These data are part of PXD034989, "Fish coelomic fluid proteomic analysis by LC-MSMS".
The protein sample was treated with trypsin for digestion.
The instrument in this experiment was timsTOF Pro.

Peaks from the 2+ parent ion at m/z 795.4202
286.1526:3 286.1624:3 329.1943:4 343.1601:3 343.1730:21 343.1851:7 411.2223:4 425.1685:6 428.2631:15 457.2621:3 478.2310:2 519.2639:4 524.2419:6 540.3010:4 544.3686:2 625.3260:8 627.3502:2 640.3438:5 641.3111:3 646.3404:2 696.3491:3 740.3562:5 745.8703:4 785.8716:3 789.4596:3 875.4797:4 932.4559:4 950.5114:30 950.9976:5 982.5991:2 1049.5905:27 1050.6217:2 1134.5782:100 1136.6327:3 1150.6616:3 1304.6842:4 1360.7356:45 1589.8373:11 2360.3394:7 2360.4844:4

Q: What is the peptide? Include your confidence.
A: VWGIPSPIDSVYTR [almost certain, 99%]

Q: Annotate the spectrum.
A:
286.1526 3 b2
286.1624 3 none
329.1943 4 none
343.1601 3 none
343.1730 21 b3
343.1851 7 none
411.2223 4 none
425.1685 6 none
428.2631 15 none
457.2621 3 none
478.2310 2 none
519.2639 4 y9 2+
524.2419 6 none
540.3010 4 none
544.3686 2 none
625.3260 8 y5
627.3502 2 none
640.3438 5 b6
641.3111 3 none
646.3404 2 none
696.3491 3 none
740.3562 5 y6
745.8703 4 none
785.8716 3 none
789.4596 3 none
875.4797 4 none
932.4559 4 none
950.5114 30 none
950.9976 5 none
982.5991 2 none
1049.5905 27 none
1050.6217 2 none
1134.5782 100 y10
1136.6327 3 none
1150.6616 3 none
1304.6842 4 y12
1360.7356 45 none
1589.8373 11 precursor
2360.3394 7 none
2360.4844 4 none